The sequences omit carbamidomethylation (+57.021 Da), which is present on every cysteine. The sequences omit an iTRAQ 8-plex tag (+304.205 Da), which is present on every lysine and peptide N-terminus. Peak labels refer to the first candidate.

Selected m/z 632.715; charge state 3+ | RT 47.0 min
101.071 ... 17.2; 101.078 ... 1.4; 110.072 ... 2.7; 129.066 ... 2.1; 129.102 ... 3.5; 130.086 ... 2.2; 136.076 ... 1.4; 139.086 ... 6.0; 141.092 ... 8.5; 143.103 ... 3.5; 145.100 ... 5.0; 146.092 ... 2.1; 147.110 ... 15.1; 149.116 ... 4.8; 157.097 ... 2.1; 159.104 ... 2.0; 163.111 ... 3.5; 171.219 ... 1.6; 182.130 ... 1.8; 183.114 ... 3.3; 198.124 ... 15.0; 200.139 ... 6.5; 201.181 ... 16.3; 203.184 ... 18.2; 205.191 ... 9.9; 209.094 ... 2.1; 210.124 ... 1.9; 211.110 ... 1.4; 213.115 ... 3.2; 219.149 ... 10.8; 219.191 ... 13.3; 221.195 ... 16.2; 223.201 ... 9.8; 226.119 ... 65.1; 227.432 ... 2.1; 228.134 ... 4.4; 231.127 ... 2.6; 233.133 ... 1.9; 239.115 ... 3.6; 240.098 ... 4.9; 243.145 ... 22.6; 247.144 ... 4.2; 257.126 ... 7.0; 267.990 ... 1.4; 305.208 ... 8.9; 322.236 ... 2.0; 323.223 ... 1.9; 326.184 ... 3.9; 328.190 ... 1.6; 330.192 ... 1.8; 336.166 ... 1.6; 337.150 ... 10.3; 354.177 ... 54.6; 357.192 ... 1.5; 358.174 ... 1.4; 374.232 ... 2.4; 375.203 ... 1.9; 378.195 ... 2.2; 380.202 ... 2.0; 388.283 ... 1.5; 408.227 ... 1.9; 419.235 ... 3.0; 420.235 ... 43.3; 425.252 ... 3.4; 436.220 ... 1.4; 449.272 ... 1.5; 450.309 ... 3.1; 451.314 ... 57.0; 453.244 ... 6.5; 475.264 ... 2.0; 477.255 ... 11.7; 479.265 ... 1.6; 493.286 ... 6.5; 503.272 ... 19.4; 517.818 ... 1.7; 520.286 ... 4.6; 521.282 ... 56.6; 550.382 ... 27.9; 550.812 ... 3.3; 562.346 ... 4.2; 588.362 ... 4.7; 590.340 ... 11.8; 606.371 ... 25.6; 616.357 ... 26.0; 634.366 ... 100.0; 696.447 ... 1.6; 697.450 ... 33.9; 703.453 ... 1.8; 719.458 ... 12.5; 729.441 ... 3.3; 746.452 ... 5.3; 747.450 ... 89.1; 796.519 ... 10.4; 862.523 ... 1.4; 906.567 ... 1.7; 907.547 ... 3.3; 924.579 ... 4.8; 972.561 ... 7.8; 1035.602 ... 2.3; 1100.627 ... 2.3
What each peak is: 451.31 = y1 +K, 550.38 = y2 +V, 697.45 = y3 +F, 796.52 = y4 +V, 924.58 = y5 +Q, 420.24 = b1 +D, 521.28 = b2 +T, 634.37 = b3 +I, 747.45 = b4 +I, 972.56 = b6 +PQ, 1100.63 = b7 +Q, 907.55 = y5-NH3, 1035.60 = y6-NH3, 503.27 = b2-H2O, 616.36 = b3-H2O, 729.44 = b4-H2O, 493.29 = a2, 606.37 = a3, 719.46 = a4, 198.12 = int. PQ-CO, 200.14 = int. QV-CO, 219.15 = int. VF-CO, 226.12 = int. PQ, 228.13 = int. QV, 247.14 = int. VF, 354.18 = int. PQQ, 375.20 = int. QVF, 453.24 = int. PQQV, 101.07 = Q immonium
Top candidate: DTIIPQQVFVK
Match probability: 0.99
Not ruled out: none
PTMs: only the fixed ones | Theoretical neutral mass: 1895.1342 Da | Matched intensity: 69% | Bonds covered: 9 of 10 | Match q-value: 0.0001 | Protein's organism: Capra hircus | Order not fixed by the main ion series: P5-Q6

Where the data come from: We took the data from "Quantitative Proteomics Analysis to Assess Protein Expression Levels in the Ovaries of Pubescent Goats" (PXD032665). The biological material was derived from Capra hircus. Recorded for this sample: strain: Anhui white goat; material: ovary; itraq mix: prepubertal and pubertal ovaries. Proteolysis: trypsin. Instrument | Q Exactive HF.